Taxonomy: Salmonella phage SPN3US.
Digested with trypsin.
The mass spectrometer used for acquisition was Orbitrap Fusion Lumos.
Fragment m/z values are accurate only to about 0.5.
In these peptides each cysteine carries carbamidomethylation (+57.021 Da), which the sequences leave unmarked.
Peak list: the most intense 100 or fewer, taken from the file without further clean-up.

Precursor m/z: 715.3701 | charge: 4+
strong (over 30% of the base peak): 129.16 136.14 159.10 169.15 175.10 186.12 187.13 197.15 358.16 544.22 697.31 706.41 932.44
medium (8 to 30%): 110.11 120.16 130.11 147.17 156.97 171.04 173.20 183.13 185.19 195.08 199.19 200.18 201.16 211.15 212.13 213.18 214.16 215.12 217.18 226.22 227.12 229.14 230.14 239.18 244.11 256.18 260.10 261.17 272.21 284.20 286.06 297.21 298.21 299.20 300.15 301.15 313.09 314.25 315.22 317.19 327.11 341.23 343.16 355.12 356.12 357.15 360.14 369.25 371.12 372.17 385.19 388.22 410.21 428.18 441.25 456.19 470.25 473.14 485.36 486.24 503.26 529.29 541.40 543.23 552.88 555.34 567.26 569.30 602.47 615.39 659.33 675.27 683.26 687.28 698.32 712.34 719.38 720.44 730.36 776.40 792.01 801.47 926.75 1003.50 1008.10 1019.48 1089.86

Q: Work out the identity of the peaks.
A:
mz,ion
159.10,a2
169.15,b2-H2O
358.16,y3
129.16,y1-H2O
136.14,imm. Y
147.17,y1
926.75,y16²⁺ or b17-H2O²⁺
1089.86,y18²⁺
372.17,b4
110.11,imm. H
486.24,y4
712.34,y6
1008.10,y17²⁺ or b18-H2O²⁺
485.36,b5
615.39,y5

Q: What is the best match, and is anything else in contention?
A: SVGQIPVYYSHLNTGRPYNPEKPNK
How sure: 0.99
Other possibilities: n/a

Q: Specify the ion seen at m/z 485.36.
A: The peak at m/z 485.36 is b5: the first 5 residues (SVGQI), charge 1+.